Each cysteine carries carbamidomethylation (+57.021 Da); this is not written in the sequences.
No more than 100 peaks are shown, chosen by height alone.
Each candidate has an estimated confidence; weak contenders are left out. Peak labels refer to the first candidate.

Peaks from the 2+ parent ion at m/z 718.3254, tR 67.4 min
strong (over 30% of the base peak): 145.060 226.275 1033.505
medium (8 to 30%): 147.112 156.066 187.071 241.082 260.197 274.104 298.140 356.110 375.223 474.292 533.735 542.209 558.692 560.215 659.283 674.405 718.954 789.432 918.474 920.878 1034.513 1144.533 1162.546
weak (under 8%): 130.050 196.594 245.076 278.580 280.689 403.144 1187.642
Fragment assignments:
147.11 → y1 +K
260.20 → y2 +L
375.22 → y3 +D
474.29 → y4 +V
674.41 → y6 +SL
789.43 → y7 +D
918.47 → y8 +E
1033.51 → y9 +D
1162.55 → y10 +E
145.06 → b2 +SG
274.10 → b3 +E
403.14 → b4 +E
1144.53 → y10-H2O
187.07 → internal-GE
245.08 → internal-ED
1034.51 → y9 iso1
Top hit: SGEEDEDSLVDLK
Estimated probability: 0.99
Modified residues: none
Calculated monoisotopic mass: 1434.6362 Da
Share of listed intensity explained: 57%
Cleavages seen: 10 of 12

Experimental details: Species in the dataset: Synechocystis sp. PCC 6803 and Chlamydomonas reinhardtii. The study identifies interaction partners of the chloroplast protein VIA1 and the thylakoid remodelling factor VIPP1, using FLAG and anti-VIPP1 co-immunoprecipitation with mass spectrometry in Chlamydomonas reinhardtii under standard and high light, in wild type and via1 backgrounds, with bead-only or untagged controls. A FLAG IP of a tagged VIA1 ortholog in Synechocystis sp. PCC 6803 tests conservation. Experimental condition: extract: co-immunoprecipitation eluate, in-gel trypsin digest. Cleavage enzyme: trypsin. Fragmentation by HCD.